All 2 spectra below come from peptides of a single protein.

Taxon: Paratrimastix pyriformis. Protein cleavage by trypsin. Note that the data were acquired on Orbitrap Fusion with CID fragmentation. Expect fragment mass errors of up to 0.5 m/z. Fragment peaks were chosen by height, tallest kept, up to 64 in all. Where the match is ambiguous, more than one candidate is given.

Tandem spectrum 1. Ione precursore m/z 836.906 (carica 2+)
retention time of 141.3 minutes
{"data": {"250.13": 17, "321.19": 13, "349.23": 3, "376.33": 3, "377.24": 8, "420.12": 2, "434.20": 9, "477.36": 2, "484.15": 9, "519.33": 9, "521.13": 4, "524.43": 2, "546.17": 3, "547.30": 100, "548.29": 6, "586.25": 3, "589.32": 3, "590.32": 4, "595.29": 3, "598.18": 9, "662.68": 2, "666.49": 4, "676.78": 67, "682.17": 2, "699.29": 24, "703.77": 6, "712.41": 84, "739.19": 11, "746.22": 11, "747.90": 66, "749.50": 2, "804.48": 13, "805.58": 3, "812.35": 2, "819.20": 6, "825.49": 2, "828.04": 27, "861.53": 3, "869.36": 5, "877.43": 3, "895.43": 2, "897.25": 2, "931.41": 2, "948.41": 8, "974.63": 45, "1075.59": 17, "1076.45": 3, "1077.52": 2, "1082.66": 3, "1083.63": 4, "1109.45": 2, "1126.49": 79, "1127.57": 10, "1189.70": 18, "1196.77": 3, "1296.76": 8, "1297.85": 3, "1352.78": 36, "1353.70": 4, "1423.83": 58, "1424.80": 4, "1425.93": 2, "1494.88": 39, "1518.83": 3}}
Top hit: (+229.16)-FGLPC(+57.02)GLTNYAAC(+57.02)
Est. probability: 99%
Ions assigned:
ion	m/z
y(2)+	250.13
y(3)+	321.19
y(4)+	484.15
y(5)+	598.18
y(6)+	699.29
y(7)+	812.35
y(8)+	869.36
y(10)+	1126.49
y(12)+	1296.76
b(1)+	377.24
b(2)+	434.20
b(3)+	547.30
b(5)+	804.48
b(6)+	861.53
b(7)+	974.63
b(8)+	1075.59
b(9)+	1189.70
b(10)+	1352.78
b(11)+	1423.83
b(12)+	1494.88
y(6)-NH3+	682.17
y(10)-NH3+	1109.45
a(1)+	349.23
a(3)+	519.33
precursor-H2O++	828.04
b(3)+ 13C	548.29
b(5)+ 13C	805.58
b(8)+ 13C	1076.45
y(10)+ 13C	1127.57
y(12)+ 13C	1297.85
b(10)+ 13C	1353.70
b(11)+ 13C	1424.80

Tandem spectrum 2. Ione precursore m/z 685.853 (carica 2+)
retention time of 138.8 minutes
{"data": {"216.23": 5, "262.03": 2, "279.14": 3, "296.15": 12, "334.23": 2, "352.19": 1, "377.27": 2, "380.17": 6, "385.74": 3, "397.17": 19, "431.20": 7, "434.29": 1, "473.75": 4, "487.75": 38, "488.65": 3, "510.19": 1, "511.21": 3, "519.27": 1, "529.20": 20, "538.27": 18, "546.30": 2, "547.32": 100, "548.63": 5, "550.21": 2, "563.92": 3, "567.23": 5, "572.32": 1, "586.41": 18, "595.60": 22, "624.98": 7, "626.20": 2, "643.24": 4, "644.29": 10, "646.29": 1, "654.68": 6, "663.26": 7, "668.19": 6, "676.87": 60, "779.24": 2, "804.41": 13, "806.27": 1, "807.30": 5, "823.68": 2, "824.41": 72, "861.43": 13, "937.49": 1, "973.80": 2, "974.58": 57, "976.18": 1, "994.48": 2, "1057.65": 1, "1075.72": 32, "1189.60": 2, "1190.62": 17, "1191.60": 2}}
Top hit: (+229.16)-FGLPC(+57.02)GLTNY
Est. probability: 99%
Ions assigned:
ion	m/z
y(2)+	296.15
y(3)+	397.17
y(5)+	567.23
y(7)+	824.41
b(1)+	377.27
b(2)+	434.29
b(3)+	547.32
b(4)+	644.29
b(5)+	804.41
b(6)+	861.43
b(7)+	974.58
b(8)+	1075.72
b(9)+	1189.60
y(2)-NH3+	279.14
y(3)-NH3+	380.17
y(7)-NH3+	807.30
b(3)-H2O+	529.20
precursor-H2O++	676.87

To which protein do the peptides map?
60S ribosomal protein L5 (PAPYR_5505, A0ABQ8UHN3).

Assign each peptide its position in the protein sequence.
FGLPCGLTNY (246-255), FGLPCGLTNYAAC (246-258).

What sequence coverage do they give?
13 of 472 residues, which is 3%.